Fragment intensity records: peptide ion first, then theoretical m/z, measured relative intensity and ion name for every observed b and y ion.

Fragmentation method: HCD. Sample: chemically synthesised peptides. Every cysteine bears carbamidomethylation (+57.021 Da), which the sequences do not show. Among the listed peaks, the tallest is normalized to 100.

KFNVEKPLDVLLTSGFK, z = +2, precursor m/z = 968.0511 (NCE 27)
147.113	3	y1
276.171	3	b2
294.181	7	y2
351.203	9	y3
390.214	9	b3
438.235	15	y4
489.282	23	b4
539.282	19	y5
618.325	37	b5
652.366	13	y6
698.914	4	b12++
746.420	71	b6
749.437	6	b13++
765.451	9	y7
821.464	8	b15++
830.469	38	y15++
864.519	25	y8
894.998	16	b16++
904.004	58	y16++
956.556	5	b8
979.546	5	y9
1071.583	11	b9
1170.652	5	b10
1189.683	100	y11
1283.736	4	b11
1317.778	22	y12
1396.820	6	b12
1446.820	13	y13

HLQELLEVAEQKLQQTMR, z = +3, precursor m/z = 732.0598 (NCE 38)
175.119	100	y1
251.150	69	b2
306.159	7	y2
311.171	7	b5++
407.207	6	y3
432.235	6	b7++
508.251	26	b4
535.266	11	y4
621.336	41	b5
663.324	49	y5
666.359	6	y11++
734.420	35	b6
776.408	63	y6
863.462	57	b7
904.503	40	y7
962.531	9	b8
1032.562	31	y8
1033.568	10	b9
1161.604	22	y9
1232.642	30	y10

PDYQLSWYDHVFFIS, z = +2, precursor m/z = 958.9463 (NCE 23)
213.087	5	b2
219.134	5	y2
366.202	5	y3
376.150	4	b3
504.209	13	b4
513.271	2	y4
617.293	15	b5
653.280	6	b10++
702.815	11	b11++
704.325	7	b6
776.349	31	b12++
849.883	100	b13++
864.425	4	y7
890.404	3	b7
906.425	55	b14++
1027.488	6	y8
1053.468	3	b8
1168.495	2	b9
1213.568	5	y9
1300.600	14	y10
1305.553	2	b10
1404.622	8	b11
1413.684	5	y11
1551.690	9	b12
1698.759	4	b13

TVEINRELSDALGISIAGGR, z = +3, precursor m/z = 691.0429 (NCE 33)
175.119	11	y1
201.123	30	b2
232.140	1	y2
289.162	16	y3
330.166	10	b3
360.199	30	y4
421.722	1	b7++
443.250	1	b4
473.283	20	y5
478.264	2	b8++
557.293	1	b5
560.315	81	y6
579.293	14	b10++
614.812	6	b11++
673.399	20	y7
699.865	2	b13++
713.394	4	b6
730.421	100	y8
756.407	1	b14++
814.939	6	y16++
842.437	9	b7
843.505	17	y9
871.481	10	y17++
914.542	8	y10
936.003	46	y18++
955.521	9	b8
985.537	1	y19++
1042.553	3	b9
1116.601	3	y12
1157.580	19	b10
1228.617	27	b11
1341.701	4	b12
1398.722	17	b13

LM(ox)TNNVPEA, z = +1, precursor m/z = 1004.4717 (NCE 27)
261.127	6	b2
316.150	17	y3
362.174	3	b3
415.219	4	y4
476.217	4	b4
590.260	18	b5
689.329	100	b6
786.381	1	b7
915.424	1	b8

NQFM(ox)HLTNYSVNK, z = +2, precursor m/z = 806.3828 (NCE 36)
147.113	40	y1
243.109	85	b2
261.156	100	y2
360.224	16	y3
390.177	40	b3
447.256	22	y4
537.213	18	b4
538.280	9	y9++
674.271	8	b5
724.362	27	y6
787.356	15	b6
825.410	37	y7
888.403	5	b7
938.494	28	y8
1002.446	5	b8
1075.553	29	y9

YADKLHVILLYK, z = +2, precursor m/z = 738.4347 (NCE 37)
147.113	85	y1
235.108	36	b2
310.176	100	y2
350.135	19	b3
364.690	12	b6++
414.224	30	b7++
423.260	15	y3
443.281	10	y7++
470.766	27	b8++
478.230	7	b4
527.308	15	b9++
536.344	24	y4
591.314	25	b5
649.428	15	y5
728.373	28	b6
748.497	16	y6
827.441	46	b7
885.556	24	y7
940.525	29	b8
998.640	8	y8
1053.609	26	b9
1166.693	12	b10
1241.762	5	y10

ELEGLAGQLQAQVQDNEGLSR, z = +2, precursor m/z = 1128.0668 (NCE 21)
175.119	23	y1
243.134	3	b2
262.151	66	y2
375.235	6	y3
429.198	10	b4
432.257	41	y4
542.282	34	b5
561.299	18	y5
613.319	51	b6
670.341	15	b7
675.342	26	y6
790.369	47	y7
798.399	46	b8
821.911	7	y15++
857.429	29	y16++
911.483	50	b9
913.971	8	y17++
918.428	100	y8
942.482	33	y18++
1007.003	32	y19++
1017.496	69	y9
1039.542	48	b10
1110.579	53	b11
1145.555	59	y10
1216.592	89	y11
1238.638	27	b12
1337.706	31	b13
1344.650	72	y12
1457.734	53	y13
1465.765	12	b14
1580.792	6	b15
1585.793	8	y14
1642.814	51	y15
1713.851	23	y16
1823.877	6	b17

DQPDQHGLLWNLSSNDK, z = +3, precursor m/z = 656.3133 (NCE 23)
244.093	28	b2
446.201	1	b8++
463.215	1	y4
482.230	3	y8++
502.743	1	b9++
538.772	1	y9++
550.247	8	y5
595.783	1	b10++
652.805	3	b11++
663.331	6	y6
709.347	1	b12++
756.384	4	y13++
777.374	9	y7
813.897	1	y14++
853.400	2	b15++
862.424	100	y15++
891.396	2	b8
963.453	4	y8
1004.480	4	b9
1076.537	2	y9

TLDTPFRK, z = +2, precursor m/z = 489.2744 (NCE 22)
147.113	4	y1
215.139	41	b2
324.695	6	y5++
330.166	23	b3
382.208	25	y6++
416.222	1	b7++
431.214	13	b4
438.751	14	y7++
450.282	1	y3
547.335	38	y4
648.383	29	y5
763.410	100	y6
831.436	4	b7
876.494	1	y7

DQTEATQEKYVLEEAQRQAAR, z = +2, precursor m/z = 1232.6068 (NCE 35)
175.119	100	y1
244.093	95	b2
246.156	19	y2
317.193	22	y3
345.140	38	b3
445.252	35	y4
474.183	20	b4
545.220	19	b5
586.313	3	y10++
601.353	6	y5
646.268	11	b6
781.426	30	y13++
800.449	22	y7
845.947	6	y14++
929.491	14	y8
996.019	12	y17++
1058.534	6	y9
1111.064	4	y19++
1171.618	6	y10
1194.527	8	b10

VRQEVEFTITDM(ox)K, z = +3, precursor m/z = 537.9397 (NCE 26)
147.113	5	y1
256.177	1	b2
257.143	8	b4++
294.148	26	y2
306.677	6	b5++
312.157	9	y5++
362.681	3	y6++
371.198	18	b6++
409.175	13	y3
436.215	16	y7++
444.732	8	b7++
495.256	17	b8++
510.223	99	y4
513.278	42	b4
602.322	3	b10++
612.346	43	b5
623.307	65	y5
724.355	60	y6
733.353	53	b12++
741.389	100	b6
871.423	30	y7
888.457	34	b7
989.505	24	b8
1000.466	9	y8

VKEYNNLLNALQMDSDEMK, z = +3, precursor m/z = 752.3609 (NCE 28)
147.113	7	y1
228.171	7	b2
278.153	10	y2
374.685	4	b6++
407.196	5	y3
428.165	2	y7++
431.227	7	b7++
487.769	5	b8++
492.194	6	y8++
522.223	2	y4
544.790	22	b9++
548.736	5	y9++
580.309	60	b10++
609.255	24	y5
634.320	6	b5
636.851	6	b11++
697.818	1	y12++
700.880	2	b12++
724.282	45	y6
748.362	16	b6
766.401	2	b13++
855.322	100	y7
861.446	30	b7
974.531	20	b8
983.381	93	y8
1088.573	13	b9
1096.465	30	y9
1159.611	41	b10
1167.502	10	y10
1272.695	13	b11
1281.545	21	y11
1394.629	4	y12

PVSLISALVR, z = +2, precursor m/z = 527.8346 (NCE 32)
175.119	6	y1
197.128	28	b2
274.187	1	y2
284.160	18	b3
387.271	2	y3
397.245	9	b4
458.309	4	y4
510.329	2	b5
545.341	27	y5
658.425	26	y6
771.509	13	y7
858.541	100	y8
957.609	17	y9